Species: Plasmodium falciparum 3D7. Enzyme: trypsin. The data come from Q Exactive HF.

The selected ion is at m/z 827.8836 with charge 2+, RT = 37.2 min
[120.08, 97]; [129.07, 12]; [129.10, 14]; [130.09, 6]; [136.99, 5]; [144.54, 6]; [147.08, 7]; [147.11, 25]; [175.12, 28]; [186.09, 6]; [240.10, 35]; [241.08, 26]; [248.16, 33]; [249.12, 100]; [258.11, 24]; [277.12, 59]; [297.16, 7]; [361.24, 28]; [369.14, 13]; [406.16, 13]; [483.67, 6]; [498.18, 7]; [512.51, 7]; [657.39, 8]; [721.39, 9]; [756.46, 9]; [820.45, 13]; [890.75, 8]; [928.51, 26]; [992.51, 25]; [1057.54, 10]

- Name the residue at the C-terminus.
  The residue is lysine (K).

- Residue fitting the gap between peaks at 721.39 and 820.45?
  Here the gap is 99.06, a match for valine (V) with its residue mass of 99.07.

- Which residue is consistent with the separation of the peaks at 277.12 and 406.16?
  gap=129.04; residue=glutamate (E); residue mass=129.04

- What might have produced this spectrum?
  FEEQEGDVNM(+15.99)VLTK
Chance of being right: 0.99

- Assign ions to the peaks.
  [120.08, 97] immonium F; [129.07, 12] none; [129.10, 14] y1-18; [130.09, 6] y1-17; [136.99, 5] none; [144.54, 6] none; [147.08, 7] none; [147.11, 25] y1; [175.12, 28] none; [186.09, 6] none; [240.10, 35] internal-EQ-18; [241.08, 26] none; [248.16, 33] y2; [249.12, 100] a2; [258.11, 24] internal-EQ; [277.12, 59] b2; [297.16, 7] none; [361.24, 28] y3; [369.14, 13] none; [406.16, 13] b3; [483.67, 6] none; [498.18, 7] none; [512.51, 7] none; [657.39, 8] y6-64; [721.39, 9] y6; [756.46, 9] y7-64; [820.45, 13] y7; [890.75, 8] none; [928.51, 26] y9-64; [992.51, 25] y9; [1057.54, 10] none

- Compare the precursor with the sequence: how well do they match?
  That is an error of -1.8 ppm, since the calculated m/z is 827.8851.

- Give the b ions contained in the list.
  b2 and b3.

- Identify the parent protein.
  Mitochondrial acidic protein MAM33, putative (PF3D7_1434800, Q8ILB6), residues 101 to 114.